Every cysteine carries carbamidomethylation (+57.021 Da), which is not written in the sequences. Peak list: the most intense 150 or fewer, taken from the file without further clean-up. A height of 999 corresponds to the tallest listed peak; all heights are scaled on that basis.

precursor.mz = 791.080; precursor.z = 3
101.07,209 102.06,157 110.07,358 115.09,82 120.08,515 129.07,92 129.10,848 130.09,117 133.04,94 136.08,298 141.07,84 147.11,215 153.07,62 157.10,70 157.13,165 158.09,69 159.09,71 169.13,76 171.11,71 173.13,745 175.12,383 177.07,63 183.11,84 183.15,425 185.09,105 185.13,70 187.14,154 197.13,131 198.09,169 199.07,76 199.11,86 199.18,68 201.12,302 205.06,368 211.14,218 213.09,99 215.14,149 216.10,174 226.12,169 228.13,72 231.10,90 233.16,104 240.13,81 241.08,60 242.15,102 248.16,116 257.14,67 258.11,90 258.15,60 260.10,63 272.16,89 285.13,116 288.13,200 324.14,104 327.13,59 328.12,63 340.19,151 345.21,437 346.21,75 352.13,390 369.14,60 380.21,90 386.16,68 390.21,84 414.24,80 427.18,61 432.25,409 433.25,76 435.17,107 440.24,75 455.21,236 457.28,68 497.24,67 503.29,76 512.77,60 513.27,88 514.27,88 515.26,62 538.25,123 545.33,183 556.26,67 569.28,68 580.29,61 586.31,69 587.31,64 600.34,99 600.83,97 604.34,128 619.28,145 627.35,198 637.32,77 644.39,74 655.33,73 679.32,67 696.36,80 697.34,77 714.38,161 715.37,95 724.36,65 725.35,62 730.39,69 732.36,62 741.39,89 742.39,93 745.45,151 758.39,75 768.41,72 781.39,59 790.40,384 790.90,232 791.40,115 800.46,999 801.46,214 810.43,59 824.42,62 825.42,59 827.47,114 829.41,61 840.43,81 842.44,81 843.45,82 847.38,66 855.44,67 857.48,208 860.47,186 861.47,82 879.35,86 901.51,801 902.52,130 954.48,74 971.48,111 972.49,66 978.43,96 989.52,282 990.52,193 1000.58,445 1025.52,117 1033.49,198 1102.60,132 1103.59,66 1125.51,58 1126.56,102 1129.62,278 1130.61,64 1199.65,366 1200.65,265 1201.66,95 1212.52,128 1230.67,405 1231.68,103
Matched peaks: 101.07 imm(Q), 102.06 imm(E), 129.10 y1-H2O, 130.09 y1-NH3, 147.11 y1, 173.13 a2, 183.11 b2-H2O, 201.12 b2, 248.16 y2, 340.19 internal-EPL, 345.21 y3, 346.21 y3 isotope, 386.16 internal-QEQ, 414.24 b7^2, 432.25 y4, 433.25 y4 isotope, 455.21 internal-PLED, 457.28 b4, 513.27 b9-H2O^2, 545.33 y5, 556.26 internal-PLEDT, 569.28 b5-NH3, 586.31 b5, 600.34 y11^2, 644.39 y6, 655.33 internal-PLEDTV, 696.36 b6-H2O, 697.34 b6-NH3, 714.38 b6, 715.37 y13^2, 745.45 y7, 810.43 b7-NH3, 827.47 b7, 843.45 y8-NH3, 860.47 y8, 989.52 y9, 990.52 y9 isotope, 1025.52 b9-H2O, 1102.60 y10, 1199.65 y11, 1200.65 y11 isotope, 1201.66 y11 2nd isotope
Proposed sequence: TVKQEQIN[+0.9840]TEPLEDTVLSPTK
Certainty: 98%
Explained intensity: 33%
Cleavages seen: 17 of 20
Precursor neutral mass: 2370.218 Da

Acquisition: Organism(s): Homo sapiens. Sample conditions: material: fibroblast cells; treatment: interleukin 1-beta; extract: nuclear protein fraction; method: data-dependent LC-MS/MS, Q Exactive, label-free. Digestion enzyme: trypsin. The spectra were recorded with HCD fragmentation.